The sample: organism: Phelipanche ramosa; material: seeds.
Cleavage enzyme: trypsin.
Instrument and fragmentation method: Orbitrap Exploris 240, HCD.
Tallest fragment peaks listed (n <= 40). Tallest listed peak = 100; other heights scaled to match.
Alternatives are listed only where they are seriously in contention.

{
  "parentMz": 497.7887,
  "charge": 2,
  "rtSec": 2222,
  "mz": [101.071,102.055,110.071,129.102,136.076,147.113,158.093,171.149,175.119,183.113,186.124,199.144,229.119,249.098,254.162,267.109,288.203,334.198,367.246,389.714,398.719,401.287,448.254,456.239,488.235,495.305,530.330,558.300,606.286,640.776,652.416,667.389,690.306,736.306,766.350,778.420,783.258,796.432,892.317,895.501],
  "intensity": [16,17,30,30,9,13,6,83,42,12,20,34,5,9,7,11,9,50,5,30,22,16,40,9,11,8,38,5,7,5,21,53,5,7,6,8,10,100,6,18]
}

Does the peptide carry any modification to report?
No.

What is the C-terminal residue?
Arginine (R).

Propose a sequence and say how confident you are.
{"VVEHEIIR": "99%"}

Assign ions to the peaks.
175.12: y1, 288.20: y2, 401.29: y3, 530.33: y4, 667.39: y5, 334.20: y5²⁺, 796.43: y6, 398.72: y6²⁺, 895.50: y7, 448.25: y7²⁺, 199.14: b2, 158.09: y1-NH3, 778.42: y6-H2O, 389.71: y6-H2O²⁺, 171.15: a2, 229.12: internal VE, 249.10: internal EH-H2O, 267.11: internal EH, 102.06: imm E, 110.07: imm H

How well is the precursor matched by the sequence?
Calculation gives m/z 497.7876, hence an error of +2.1 ppm.

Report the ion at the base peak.
The peak at m/z 796.432 is the ion y6, which here means the last 6 residues (EHEIIR), charge 1+.

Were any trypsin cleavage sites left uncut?
There are none.

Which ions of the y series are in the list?
y1, y2, y3, y4, y5, y6 and y7.